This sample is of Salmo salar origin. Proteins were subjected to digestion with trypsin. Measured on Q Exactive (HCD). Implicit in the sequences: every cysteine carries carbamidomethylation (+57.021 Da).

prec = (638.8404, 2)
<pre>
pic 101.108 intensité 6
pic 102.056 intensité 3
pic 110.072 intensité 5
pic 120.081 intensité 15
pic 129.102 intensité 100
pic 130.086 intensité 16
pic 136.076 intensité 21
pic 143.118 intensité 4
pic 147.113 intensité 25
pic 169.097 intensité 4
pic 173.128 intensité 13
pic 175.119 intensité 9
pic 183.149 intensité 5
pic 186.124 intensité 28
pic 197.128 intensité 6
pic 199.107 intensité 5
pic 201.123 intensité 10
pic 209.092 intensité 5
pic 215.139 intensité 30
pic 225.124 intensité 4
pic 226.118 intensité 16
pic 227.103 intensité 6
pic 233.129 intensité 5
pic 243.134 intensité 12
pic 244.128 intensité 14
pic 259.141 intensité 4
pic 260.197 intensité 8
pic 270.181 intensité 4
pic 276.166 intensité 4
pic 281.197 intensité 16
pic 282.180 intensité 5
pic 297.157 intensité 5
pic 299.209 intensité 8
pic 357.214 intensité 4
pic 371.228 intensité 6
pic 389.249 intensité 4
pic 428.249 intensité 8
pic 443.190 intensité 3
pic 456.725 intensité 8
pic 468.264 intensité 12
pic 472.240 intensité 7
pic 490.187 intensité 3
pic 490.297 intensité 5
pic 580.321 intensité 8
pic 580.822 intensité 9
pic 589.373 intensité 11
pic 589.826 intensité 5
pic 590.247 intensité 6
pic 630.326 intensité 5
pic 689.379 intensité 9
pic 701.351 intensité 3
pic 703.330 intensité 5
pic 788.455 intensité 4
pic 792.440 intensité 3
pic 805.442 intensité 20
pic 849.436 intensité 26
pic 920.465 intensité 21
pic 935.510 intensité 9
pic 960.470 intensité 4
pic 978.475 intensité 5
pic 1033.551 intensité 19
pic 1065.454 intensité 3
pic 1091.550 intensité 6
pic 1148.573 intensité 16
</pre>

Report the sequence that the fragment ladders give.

From precursor m/z 638.8404 and charge 2+, the neutral mass comes to 1275.666 Da.

y series, C-terminal residue first, counted from water plus a proton (19.018):
y1 175.119: +156.101 = R
y2 276.166: +101.047 = T
y3 389.249: +113.083 = L/I
y4 490.297: +101.048 = T
y5 589.373: +99.076 = V
y7 805.442: +216.069 = a gap that fits D + T, or E + S (order open)
y8 920.465: +115.023 = D
y9 1033.551: +113.086 = L/I
y10 1148.573: +115.022 = D
Taking the last y ion from MH+ leaves 128.10 = K

b ladder (N-terminus first), start = proton (1.007):
b2 244.128: +243.121 = a gap that fits D + K, or G + W, or R + S (order open)
b3 357.214: +113.086 = L/I
b4 472.240: +115.026 = D

These steps get as far as KDLD<216.069>VTLTR, leaving the gaps open. Any L could be I.

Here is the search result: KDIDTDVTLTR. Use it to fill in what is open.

216.069: TD, 216.075 by calculation
Total: 1275.667 Da calculated, 1275.666 Da from the precursor.

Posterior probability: 99%
Peak annotations:
a(1) 101.108
y(1) 175.119
b(2)-18 226.118
b(2)-17 227.103
b(2) 244.128
y(2)-17 259.141
y(2) 276.166
b(3) 357.214
y(3) 389.249
b(4) 472.240
y(4) 490.297
y(5) 589.373
prec-17(2+) 630.326
y(7) 805.442
y(8) 920.465
y(9) 1033.551
y(10) 1148.573